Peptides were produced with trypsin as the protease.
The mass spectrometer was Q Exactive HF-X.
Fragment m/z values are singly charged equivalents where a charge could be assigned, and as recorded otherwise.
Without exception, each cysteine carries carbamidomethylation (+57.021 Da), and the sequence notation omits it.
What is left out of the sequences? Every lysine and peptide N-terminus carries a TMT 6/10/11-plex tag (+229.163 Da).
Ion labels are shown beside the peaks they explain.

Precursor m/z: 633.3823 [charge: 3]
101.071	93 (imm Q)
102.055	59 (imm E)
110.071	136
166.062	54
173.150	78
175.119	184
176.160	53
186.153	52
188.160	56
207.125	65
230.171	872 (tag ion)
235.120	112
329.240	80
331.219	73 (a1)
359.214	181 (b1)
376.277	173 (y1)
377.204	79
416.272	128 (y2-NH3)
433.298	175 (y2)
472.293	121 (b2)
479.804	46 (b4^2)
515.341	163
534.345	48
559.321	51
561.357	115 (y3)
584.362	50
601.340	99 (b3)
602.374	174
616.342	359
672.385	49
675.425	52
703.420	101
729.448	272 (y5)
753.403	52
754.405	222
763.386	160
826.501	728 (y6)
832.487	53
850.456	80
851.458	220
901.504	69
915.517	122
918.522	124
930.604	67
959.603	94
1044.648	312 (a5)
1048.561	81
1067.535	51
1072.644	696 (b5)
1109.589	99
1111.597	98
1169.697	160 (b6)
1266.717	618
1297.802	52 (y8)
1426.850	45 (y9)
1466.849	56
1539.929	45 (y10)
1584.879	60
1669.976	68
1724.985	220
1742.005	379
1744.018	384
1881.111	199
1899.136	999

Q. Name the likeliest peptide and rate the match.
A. EIEKNPPAQGK [almost certain, 99%]

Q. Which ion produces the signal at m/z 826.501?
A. That peak, m/z 826.501, is y6: the last 6 residues (PPAQGK), charge 1+.

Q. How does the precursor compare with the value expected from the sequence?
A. Since the calculated m/z is 633.3820, the error works out to +0.5 ppm.

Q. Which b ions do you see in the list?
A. b1, b2, b3, b4, b5 and b6.

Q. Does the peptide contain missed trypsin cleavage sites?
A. 1 skipped, after K4.